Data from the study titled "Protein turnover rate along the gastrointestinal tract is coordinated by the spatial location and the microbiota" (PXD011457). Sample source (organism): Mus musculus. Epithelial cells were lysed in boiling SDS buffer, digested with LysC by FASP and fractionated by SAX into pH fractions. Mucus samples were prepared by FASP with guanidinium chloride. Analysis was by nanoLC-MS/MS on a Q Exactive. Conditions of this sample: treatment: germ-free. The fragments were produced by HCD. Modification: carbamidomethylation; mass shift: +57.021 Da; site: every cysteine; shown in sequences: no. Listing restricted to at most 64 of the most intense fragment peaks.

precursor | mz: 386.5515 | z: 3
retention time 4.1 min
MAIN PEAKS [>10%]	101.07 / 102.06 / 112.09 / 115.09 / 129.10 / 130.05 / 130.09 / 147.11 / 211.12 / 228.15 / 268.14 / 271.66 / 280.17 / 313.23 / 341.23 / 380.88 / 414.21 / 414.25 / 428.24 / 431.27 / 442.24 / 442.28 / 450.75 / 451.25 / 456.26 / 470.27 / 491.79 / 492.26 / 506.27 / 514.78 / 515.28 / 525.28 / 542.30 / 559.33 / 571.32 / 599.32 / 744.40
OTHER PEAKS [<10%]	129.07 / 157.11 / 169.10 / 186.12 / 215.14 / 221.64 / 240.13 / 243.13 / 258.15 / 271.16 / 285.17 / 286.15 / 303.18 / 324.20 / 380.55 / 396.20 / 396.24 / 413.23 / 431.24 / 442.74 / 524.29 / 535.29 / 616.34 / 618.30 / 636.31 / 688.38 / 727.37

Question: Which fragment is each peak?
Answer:
211.12  b2-17
228.15  b2
470.27  b4
129.10  y1-18
102.06  imm(E)
130.09  y1-17
341.23  b3
442.24  b7^2
147.11  y1
599.32  b5
442.28  a4
313.23  a3
571.32  a5
271.66  y4-17^2
112.09  imm(R-17)
542.30  y4-17
431.27  y3
101.07  imm(Q)
559.33  y4
414.25  y3-17
506.27  b8^2
380.88  prec-17^3
414.21  int EQR
280.17  y4^2
285.17  int QR
258.15  y2-17
215.14  int IE-28
688.38  y5
727.37  b6
396.20  int EQR-18
324.20  b3-17
380.55  prec-18^3
243.13  int IE
413.23  int QRQ
535.29  y8-17^2

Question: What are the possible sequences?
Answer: ARIEEQRQK
Confidence: 0.99

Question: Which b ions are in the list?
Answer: b2, b3, b4, b5, b6, b7 and b8.

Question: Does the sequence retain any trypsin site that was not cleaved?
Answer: Missed cleavages: 2; C-terminal to R2 and R7.